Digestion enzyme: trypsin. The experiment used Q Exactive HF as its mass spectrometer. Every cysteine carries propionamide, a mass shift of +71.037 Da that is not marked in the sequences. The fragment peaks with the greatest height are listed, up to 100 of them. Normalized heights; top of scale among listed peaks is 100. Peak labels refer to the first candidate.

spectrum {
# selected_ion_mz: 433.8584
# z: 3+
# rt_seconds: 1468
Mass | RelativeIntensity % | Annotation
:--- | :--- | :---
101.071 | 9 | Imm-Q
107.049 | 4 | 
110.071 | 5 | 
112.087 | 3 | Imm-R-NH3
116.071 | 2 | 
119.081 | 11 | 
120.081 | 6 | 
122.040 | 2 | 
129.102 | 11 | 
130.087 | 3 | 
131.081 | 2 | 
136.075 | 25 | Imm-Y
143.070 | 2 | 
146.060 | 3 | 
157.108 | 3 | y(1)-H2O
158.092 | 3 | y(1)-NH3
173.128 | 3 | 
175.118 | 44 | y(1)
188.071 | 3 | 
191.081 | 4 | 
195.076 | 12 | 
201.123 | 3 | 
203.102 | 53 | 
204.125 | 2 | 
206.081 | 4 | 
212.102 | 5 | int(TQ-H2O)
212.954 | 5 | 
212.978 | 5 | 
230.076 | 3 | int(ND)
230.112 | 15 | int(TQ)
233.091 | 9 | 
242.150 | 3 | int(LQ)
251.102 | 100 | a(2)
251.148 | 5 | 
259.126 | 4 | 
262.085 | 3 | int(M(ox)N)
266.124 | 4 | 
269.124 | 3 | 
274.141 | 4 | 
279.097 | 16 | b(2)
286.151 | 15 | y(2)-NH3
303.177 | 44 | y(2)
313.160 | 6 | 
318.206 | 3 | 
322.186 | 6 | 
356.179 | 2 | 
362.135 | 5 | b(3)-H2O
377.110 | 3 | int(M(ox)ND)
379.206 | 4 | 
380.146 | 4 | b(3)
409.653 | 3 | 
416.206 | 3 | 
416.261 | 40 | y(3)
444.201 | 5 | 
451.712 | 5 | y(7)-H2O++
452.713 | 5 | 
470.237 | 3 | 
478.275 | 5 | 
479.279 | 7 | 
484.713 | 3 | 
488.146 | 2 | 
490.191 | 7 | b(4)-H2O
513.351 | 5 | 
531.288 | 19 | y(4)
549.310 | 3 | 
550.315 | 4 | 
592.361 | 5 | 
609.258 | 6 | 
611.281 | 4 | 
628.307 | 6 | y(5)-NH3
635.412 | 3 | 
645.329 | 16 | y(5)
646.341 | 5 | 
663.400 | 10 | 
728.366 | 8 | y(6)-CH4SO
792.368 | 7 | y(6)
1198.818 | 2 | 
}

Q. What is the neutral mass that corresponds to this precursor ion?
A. 1298.553 Da = 3 × (m/z − 1.00728).

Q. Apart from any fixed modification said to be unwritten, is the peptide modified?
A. Yes - oxidation on M5.

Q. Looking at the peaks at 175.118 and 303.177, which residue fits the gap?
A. The spacing of 128.059 matches glutamine (Q), whose residue mass is 128.059.

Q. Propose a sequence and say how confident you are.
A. DYTQM(ox)NDLQR [firm, 99%]

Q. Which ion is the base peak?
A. m/z 251.102 is identified as a(2), representing the first 2 residues (DY), charge 1+, minus CO.

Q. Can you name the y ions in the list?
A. y1, y2, y3, y4, y5 and y6.

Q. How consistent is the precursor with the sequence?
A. The theoretical m/z is 433.8593, which gives an error of -2.1 ppm.